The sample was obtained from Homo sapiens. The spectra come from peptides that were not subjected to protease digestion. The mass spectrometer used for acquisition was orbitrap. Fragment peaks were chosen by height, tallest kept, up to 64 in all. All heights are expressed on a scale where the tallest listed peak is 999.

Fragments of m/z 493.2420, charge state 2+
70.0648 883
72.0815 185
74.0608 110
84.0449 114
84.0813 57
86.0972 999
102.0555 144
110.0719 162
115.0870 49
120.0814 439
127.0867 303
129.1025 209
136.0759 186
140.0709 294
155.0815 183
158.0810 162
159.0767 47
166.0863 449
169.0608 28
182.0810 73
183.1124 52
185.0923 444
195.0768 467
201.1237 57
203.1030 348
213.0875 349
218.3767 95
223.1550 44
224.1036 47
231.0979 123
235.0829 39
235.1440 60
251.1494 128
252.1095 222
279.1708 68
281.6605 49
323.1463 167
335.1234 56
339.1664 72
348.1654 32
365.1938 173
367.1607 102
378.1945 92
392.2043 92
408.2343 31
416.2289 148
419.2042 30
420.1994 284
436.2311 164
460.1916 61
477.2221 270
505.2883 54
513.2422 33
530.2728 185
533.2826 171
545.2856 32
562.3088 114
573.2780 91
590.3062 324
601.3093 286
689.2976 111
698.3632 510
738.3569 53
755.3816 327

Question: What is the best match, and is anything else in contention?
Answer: {"ETGPANHIF": 0.99}

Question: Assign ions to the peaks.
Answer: immonium P 70.0648, immonium T 74.0608, immonium E-H2O 84.0449, immonium L/I 86.0972, a1 102.0555, immonium H 110.0719, immonium F 120.0814, GP-CO internal 127.0867, GP internal 155.0815, TG internal 159.0767, y1 166.0863, a2 203.1030, b2-H2O 213.0875, HI-CO internal 223.1550, b2 231.0979, HI internal 251.1494, NH internal 252.1095, y2 279.1708, ANH internal 323.1463, NHI internal 365.1938, b4-H2O 367.1607, y7^2 378.1945, y3 416.2289, PANH internal 420.1994, ANHI internal 436.2311, y4-NH3 513.2422, y4 530.2728, PANHI internal 533.2826, y5 601.3093, b7-H2O 689.2976, y6 698.3632, y7-NH3 738.3569, y7 755.3816

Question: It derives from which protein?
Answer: DmX-like protein 1 (DMXL1, Q9Y485), residues 2987 to 2995.

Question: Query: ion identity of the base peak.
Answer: The ion at m/z 86.0972 is immonium L/I, corresponding to the immonium ion of leucine or isoleucine.